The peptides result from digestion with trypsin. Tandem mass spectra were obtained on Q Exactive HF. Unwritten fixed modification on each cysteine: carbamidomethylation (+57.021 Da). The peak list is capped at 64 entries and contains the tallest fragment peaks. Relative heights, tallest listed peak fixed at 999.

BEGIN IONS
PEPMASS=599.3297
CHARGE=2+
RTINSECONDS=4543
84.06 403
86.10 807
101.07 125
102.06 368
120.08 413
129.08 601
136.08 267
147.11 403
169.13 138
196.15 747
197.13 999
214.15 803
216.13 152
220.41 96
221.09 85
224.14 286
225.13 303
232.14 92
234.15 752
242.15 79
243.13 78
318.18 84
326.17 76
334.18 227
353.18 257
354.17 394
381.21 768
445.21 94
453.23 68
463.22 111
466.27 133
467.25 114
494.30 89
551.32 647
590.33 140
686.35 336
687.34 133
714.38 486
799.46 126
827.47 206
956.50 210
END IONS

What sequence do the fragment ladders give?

The 2+ precursor ion, m/z 599.3297, has neutral mass 1196.645 Da.

y series, read from the C-terminus, beginning at water plus a proton (19.018):
y1 147.11: +128.09 = K
y2 234.15: +87.04 = S
y3 381.21: +147.06 = F
y4 494.30: +113.09 = L/I
y5 551.32: +57.02 = G
y6 714.38: +163.06 = Y
y7 827.47: +113.09 = L/I
y8 956.50: +129.03 = E
Final y -> MH+: 241.15 = perhaps L/I + Q (order unknown)

These steps get as far as {241.15}ELYGLFSK, leaving the gaps open. L stands for leucine or isoleucine, which have the same mass.

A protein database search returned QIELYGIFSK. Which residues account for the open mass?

- QI: calculated 241.143, observed 241.15
Peptide mass: 1196.644 Da (calculated).

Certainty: confident, 99%
Explained peaks:
imm L/I: 86.10
a2: 214.15
y3: 381.21
y2: 234.15
y5: 551.32
y6: 714.38
imm F: 120.08
y1: 147.11
b3-NH3: 354.17
imm E: 102.06
b6-H2O: 686.35
b2-NH3: 225.13
b2-H2O: 224.14
imm Y: 136.08
b3-H2O: 353.18
int. LYG: 334.18
y8: 956.50
y7: 827.47
y2-H2O: 216.13
precursor-H2O++: 590.33
b4-H2O: 466.27
b6-NH3: 687.34
a1: 101.07
b4-NH3: 467.25
y4: 494.30
int. YG: 221.09
int. GIF: 318.18
b2: 242.15
int. IE: 243.13